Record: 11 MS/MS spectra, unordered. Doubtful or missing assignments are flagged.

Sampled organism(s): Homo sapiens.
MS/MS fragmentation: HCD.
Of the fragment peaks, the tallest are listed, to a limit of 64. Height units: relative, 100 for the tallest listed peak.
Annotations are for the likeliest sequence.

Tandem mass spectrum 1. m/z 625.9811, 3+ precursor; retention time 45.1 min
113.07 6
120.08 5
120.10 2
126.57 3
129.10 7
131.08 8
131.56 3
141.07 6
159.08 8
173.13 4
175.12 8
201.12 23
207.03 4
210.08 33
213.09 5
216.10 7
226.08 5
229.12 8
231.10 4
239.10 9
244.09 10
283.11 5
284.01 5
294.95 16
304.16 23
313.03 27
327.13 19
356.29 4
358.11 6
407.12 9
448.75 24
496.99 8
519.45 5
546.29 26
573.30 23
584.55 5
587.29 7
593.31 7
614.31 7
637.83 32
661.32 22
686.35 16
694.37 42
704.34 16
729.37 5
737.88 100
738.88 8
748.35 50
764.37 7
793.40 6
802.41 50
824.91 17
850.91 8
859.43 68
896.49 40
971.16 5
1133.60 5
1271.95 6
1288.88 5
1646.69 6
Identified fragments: y1 +R = 175.12; y2 +E = 304.16; y4 +IE = 546.29; y5 +D = 661.32; y6 +S = 748.35; y9++ +RQL = 573.30; y10++ +E = 637.83; y11++ +L = 694.37; y12++ +S = 737.88; y13++ +E = 802.41; y12-NH3++ = 729.37; y13-H2O++ = 793.40; internal-SL-CO = 173.13; internal-SL = 201.12; internal-DI = 229.12
Top candidate: (carb)-TKESLERQLSDIEER, probability 0.90
Mods: carbamylation on the N-terminus
Organism: Homo sapiens
Neutral mass: 1874.921 Da

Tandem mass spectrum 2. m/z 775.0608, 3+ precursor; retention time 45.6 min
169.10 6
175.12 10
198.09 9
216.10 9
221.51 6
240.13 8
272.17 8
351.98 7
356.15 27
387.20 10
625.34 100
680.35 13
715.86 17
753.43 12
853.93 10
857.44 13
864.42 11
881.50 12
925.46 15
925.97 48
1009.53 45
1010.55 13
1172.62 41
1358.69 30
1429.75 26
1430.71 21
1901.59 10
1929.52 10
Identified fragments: y1 +R = 175.12; y2 +P = 272.17; y6 = 625.34; y7 +K = 753.43; y8 +Q = 881.50; y10 +YQ = 1172.62; y11 +W = 1358.69; y12 +A = 1429.75; internal-AP = 169.10; internal-QS-H2O = 198.09; internal-QS = 216.10
Top candidate: (ac)-SQSVSSYLAWYQQKPGQAPR, probability 0.90
Mods: acetylation on the N-terminus
Neutral mass: 2322.161 Da

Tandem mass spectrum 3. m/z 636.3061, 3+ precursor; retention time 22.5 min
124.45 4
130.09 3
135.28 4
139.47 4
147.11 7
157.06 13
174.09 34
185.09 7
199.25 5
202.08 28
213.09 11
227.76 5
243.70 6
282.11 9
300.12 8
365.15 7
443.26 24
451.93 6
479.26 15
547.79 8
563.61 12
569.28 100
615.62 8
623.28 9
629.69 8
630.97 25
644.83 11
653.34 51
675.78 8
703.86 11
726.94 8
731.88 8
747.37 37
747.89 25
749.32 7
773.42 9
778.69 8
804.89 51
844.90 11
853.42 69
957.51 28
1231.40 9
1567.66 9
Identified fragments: y1 +K = 147.11; y4 +PAQ = 443.26; y7 +QTT = 773.42; y9 +PS = 957.51; y9++ = 479.26; y12++ +PNH = 653.34; y13++ +T = 703.86; y14++ +S = 747.37; y15++ +D = 804.89; y16++ +P = 853.42; y16+++ = 569.28; b2 +NS = 202.08; y1-NH3 = 130.09; y16-NH3++ = 844.90; b3-NH3 = 282.11; a2 = 174.09; internal-SP = 185.09; internal-PD = 213.09; internal-SPD = 300.12
Top candidate: NSPDSTPNHPSQTTPAQK, probability 0.99
Mods: none
Organism: Homo sapiens
Neutral mass: 1905.896 Da

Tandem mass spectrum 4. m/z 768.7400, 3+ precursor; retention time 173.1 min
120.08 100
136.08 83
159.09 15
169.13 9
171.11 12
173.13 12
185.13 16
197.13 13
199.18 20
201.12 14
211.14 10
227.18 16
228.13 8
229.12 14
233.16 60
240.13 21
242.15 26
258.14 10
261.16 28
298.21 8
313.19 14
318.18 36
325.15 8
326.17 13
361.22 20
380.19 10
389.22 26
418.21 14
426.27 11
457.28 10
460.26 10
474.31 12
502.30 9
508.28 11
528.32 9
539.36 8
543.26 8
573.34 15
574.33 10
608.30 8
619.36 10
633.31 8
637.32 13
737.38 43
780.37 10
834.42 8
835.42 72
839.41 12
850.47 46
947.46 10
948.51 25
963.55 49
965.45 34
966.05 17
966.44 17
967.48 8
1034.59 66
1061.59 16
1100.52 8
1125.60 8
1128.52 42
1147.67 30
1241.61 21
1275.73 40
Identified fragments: y6 = 737.38; y7 +I = 850.47; y8 +L = 963.55; y9 +A = 1034.59; y10 +L = 1147.67; y12 +GA = 1275.73; internal-LGA = 242.15; internal-LAL = 298.21; internal-GALA = 313.19; internal-FLG = 318.18; internal-FLGA = 389.22; imm(F) = 120.08; imm(Y) = 136.08
Top candidate: FQ(deam)EYVTFLGALALIYNEALK, probability 0.60 or FQEYVTFLGALALIYNEALK via the M+1 peak, probability 0.30
Organism: Homo sapiens
Neutral mass: 2303.198 Da

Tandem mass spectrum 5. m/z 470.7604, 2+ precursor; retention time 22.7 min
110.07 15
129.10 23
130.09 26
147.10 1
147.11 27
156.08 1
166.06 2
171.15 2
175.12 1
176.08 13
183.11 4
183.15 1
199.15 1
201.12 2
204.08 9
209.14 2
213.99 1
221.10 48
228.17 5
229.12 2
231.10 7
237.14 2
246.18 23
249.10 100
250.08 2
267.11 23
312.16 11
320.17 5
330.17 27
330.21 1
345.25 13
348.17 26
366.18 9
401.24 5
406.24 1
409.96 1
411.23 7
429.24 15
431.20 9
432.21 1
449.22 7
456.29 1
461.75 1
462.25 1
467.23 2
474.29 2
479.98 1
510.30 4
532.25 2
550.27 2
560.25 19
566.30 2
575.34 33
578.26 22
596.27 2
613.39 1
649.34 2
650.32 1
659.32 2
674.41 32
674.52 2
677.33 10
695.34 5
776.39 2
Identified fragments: y1 +K = 147.11; y2 +V = 246.18; y3 +V = 345.25; y4 +E = 474.29; y5 +T = 575.34; y6 +V = 674.41; y7++ +H = 406.24; b2 +EH = 267.11; b3 +V = 366.18; b4 +T = 467.23; b5 +E = 596.27; b6 +V = 695.34; y1-H2O = 129.10; y1-NH3 = 130.09; y2-H2O = 228.17; y4-H2O = 456.29; b2-H2O = 249.10; b4-H2O = 449.22; b5-H2O = 578.26; b6-H2O = 677.33; b7-H2O = 776.39; precursor-H2O++ = 461.75; internal-VV-CO = 171.15; internal-VT-H2O = 183.11; internal-VV = 199.15; internal-VT = 201.12; internal-HV-CO = 209.14; internal-EV = 229.12; internal-TE = 231.10; internal-HV = 237.14; internal-VTE-H2O = 312.16; internal-VTE = 330.17; internal-VTEV = 429.24; imm(H) = 110.07
Top candidate: EHVTEVVK, probability 0.99
Mods: none
Organism: Homo sapiens
Neutral mass: 939.506 Da

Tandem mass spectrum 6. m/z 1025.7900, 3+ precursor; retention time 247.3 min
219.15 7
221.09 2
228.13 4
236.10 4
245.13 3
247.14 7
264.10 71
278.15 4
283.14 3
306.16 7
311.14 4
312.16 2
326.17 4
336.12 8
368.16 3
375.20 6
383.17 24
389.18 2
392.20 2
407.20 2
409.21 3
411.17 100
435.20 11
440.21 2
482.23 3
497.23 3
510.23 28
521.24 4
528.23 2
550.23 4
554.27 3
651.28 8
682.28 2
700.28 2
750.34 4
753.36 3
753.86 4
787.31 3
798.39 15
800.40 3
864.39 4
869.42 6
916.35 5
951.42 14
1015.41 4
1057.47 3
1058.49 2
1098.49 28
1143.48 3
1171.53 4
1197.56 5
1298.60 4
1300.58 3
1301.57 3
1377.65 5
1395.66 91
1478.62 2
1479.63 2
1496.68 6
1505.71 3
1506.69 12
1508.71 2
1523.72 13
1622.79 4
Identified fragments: y2 +MR = 306.16; y3 +E = 435.20; y4 +D = 550.23; y5 +T = 651.28; y6 +V = 750.34; y7 +N = 864.39; y8 +S = 951.42; y9 +F = 1098.49; y10 +V = 1197.56; y11 +T = 1298.60; y12 +P = 1395.66; y13 +Q = 1523.72; y14 +V = 1622.79; y12-H2O = 1377.65; y13-H2O = 1505.71; y13-NH3 = 1506.69; y13-H2O++ = 753.36; internal-GYF = 368.16; internal-FVQ = 375.20
Top candidate: (carb)-EC(cam)GGGPWGNKGYFVQPTVFSNVTDEMR, probability 0.99
Mods: carbamylation on the N-terminus and carbamidomethylation on C2
Organism: Homo sapiens
Neutral mass: 3074.348 Da

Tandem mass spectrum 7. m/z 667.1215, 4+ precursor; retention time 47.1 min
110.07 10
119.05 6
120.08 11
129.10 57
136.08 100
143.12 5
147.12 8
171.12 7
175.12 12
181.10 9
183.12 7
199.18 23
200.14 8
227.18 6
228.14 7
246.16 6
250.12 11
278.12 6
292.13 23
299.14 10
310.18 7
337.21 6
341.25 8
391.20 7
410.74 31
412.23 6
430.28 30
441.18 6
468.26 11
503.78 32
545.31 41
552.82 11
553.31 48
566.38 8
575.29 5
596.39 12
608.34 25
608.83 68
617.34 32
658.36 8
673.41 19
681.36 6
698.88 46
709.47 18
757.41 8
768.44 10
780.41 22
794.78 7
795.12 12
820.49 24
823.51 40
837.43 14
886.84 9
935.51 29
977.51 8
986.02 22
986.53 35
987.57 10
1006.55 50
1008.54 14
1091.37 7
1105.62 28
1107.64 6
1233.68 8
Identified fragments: y1 +R = 175.12; y2 +A = 246.16; y4 +AL = 430.28; y5 +D = 545.31; y6 +K = 673.41; y6++ = 337.21; y7 +F = 820.49; y7++ = 410.74; y8 +D = 935.51; y8++ = 468.26; y9 +A = 1006.55; y9++ = 503.78; y10 +V = 1105.62; y10++ = 553.31; y11 +Q = 1233.68; y11++ = 617.34; y12++ +Y = 698.88; y13++ +Y = 780.41; y14++ +N = 837.43; y17++ +PSI = 986.02; y21+++ = 794.78; y11-H2O++ = 608.34; y11-NH3++ = 608.83; y17-NH3++ = 977.51; internal-LG-CO = 143.12; internal-LG = 171.12; internal-IN-CO = 200.14; internal-IN = 228.14; internal-NY-CO = 250.12; internal-NY = 278.12; internal-YQ = 292.13; internal-INY = 391.20; internal-PSIN = 412.23; internal-NYY = 441.18; internal-PSINY = 575.29; imm(F) = 120.08; imm(Y) = 136.08; y21+++ isotope = 795.12
Top candidate: (ac)-LKLGIKPSINYYQVADFKDALAR, probability 0.99
Mods: acetylation on the N-terminus
Organism: Homo sapiens
Neutral mass: 2664.457 Da

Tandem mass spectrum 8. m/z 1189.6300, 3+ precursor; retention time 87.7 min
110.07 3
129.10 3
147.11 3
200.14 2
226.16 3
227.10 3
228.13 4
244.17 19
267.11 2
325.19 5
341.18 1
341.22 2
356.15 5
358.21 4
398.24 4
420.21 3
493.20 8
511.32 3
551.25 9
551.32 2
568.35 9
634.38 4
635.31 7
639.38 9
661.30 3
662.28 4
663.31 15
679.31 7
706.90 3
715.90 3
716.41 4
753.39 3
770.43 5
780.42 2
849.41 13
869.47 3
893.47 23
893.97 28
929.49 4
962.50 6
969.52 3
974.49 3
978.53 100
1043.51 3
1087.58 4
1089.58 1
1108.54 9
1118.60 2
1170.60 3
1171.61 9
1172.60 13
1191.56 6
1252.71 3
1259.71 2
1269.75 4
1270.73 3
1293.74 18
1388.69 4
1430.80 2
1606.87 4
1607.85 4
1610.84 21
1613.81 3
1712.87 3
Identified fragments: y1 +K = 147.11; y2 +P = 244.17; y3 +N = 358.21; y5 +PL = 568.35; y6 +A = 639.38; y8 +TE = 869.47; y12 = 1293.74; y13 +H = 1430.80; y13++ = 715.90; y14++ +E = 780.42; y16++ +PE = 893.47; y18++ +VA = 978.53; y1-H2O = 129.10; y2-H2O = 226.16; y3-NH3 = 341.18; y5-NH3 = 551.32; y13-H2O++ = 706.90; y18-H2O++ = 969.52; b10-NH3++ = 663.31; internal-LN-CO = 200.14; internal-PE = 227.10; internal-LN = 228.13; internal-EH = 267.11; internal-PLN = 325.19; internal-PEE = 356.15; internal-PEEH = 493.20; imm(H) = 110.07; y13++ isotope = 716.41; y16++ isotope = 893.97
Top candidate: KIWHHSFYNELRVAPEEHPTLLTEAPLNPK, probability 0.90
Mods: none
Neutral mass: 3565.868 Da

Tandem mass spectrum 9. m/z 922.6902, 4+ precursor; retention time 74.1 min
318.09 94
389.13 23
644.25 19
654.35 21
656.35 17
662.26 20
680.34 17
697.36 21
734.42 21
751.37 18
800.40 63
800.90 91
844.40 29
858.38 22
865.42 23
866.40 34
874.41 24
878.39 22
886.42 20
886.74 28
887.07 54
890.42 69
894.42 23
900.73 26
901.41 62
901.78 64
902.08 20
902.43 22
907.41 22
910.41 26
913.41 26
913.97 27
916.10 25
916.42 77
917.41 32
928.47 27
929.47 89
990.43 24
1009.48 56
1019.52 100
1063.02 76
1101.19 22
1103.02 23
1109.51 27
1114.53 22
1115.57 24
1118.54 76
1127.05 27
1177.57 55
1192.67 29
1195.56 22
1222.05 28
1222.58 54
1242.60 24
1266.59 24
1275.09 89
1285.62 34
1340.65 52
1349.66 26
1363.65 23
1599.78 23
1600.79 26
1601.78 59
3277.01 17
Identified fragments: y13 = 1599.78; y13++ = 800.40; y17++ = 1019.52; y18++ +S = 1063.02; y19++ +Q = 1127.05; y20++ +T = 1177.57; b3 +SDD = 318.09; b4 +A = 389.13; b7 +SSV = 662.26; b10 +SQI = 990.43; y19-NH3++ = 1118.54; y23-NH3++ = 1340.65; b7-H2O = 644.25; y13++ isotope = 800.90; y13 isotope = 1600.79
Top candidate: SDDASSVSQIQSQTQSPQNVPEKLEENHELFSK via the M+1 peak, probability 0.75 or SDDASSVSQIQSQ(deam)TQSPQNVPEKLEENHELFSK, probability 0.10 or something unlisted, probability 0.15
Organism: Homo sapiens
Neutral mass: 3686.732 Da (M+1 peak)

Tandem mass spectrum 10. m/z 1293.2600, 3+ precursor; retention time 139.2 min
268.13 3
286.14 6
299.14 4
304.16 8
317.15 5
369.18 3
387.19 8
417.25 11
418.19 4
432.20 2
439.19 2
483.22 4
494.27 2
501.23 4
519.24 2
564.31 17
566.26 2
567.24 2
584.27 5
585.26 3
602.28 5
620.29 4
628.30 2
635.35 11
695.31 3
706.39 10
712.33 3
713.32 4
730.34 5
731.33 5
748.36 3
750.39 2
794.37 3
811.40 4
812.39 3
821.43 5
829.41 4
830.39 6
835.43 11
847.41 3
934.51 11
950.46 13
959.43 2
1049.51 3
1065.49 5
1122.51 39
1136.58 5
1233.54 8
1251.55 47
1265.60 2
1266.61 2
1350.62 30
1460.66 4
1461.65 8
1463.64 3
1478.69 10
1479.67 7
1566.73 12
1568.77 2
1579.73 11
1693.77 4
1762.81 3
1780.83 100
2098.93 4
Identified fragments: y2 +ER = 304.16; y3 +L = 417.25; y4 +F = 564.31; y5 +A = 635.35; y6 +A = 706.39; y7 +E = 835.43; y8 +D = 950.46; y9 +D = 1065.49; y10 +G = 1122.51; y11 +E = 1251.55; y12 +V = 1350.62; y13 +Q = 1478.69; y14 +T = 1579.73; y15 +N = 1693.77; b7 = 811.40; b16 = 1780.83; y11-H2O = 1233.54; y13-H2O = 1460.66; y13-NH3 = 1461.65; y13-NH3++ = 731.33; b7-NH3 = 794.37; b16-H2O = 1762.81; internal-VEG-H2O = 268.13; internal-VEG = 286.14; internal-TTN-H2O = 299.14; internal-TTN = 317.15; internal-TTTN = 418.19
Top candidate: (ac)-QVEVNAQNSVPDEEAKTTTTNTQVEGDDEAAFLER, probability 0.90
Mods: acetylation on the N-terminus
Organism: Homo sapiens
Neutral mass: 3876.758 Da

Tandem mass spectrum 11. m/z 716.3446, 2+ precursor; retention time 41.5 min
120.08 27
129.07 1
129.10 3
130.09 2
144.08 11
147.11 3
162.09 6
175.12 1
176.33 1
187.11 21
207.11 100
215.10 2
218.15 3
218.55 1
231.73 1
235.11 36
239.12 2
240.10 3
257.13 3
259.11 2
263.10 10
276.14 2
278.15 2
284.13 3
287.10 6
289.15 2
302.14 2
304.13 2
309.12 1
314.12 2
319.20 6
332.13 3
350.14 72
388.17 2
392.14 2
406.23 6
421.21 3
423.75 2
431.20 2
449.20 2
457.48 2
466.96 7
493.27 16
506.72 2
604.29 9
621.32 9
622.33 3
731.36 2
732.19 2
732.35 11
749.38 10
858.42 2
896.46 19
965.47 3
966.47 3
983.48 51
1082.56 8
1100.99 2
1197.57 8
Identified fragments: y1 +K = 147.11; y2 +A = 218.15; y3 +T = 319.20; y4 +S = 406.23; y5 +S = 493.27; y6 +Q = 621.32; y7 +Q = 749.38; y8 +F = 896.46; y9 +S = 983.48; y10 +V = 1082.56; y11 +D = 1197.57; b2 +SF = 235.11; b3 +D = 350.14; b4 +V = 449.20; y1-H2O = 129.10; y1-NH3 = 130.09; y6-NH3 = 604.29; y7-H2O = 731.36; y7-NH3 = 732.35; y9-H2O = 965.47; b3-H2O = 332.13; b4-H2O = 431.20; a2 = 207.11; a4 = 421.21; internal-VS = 187.11; internal-DV = 215.10; internal-QQ = 257.13; internal-FD = 263.10; internal-FQ = 276.14; internal-DVS-H2O = 284.13; internal-DVS = 302.14; imm(F) = 120.08; y9-H2O isotope = 966.47
Top candidate: SFDVSFQQSSTAK, probability 0.99
Mods: none
Organism: Homo sapiens
Neutral mass: 1430.675 Da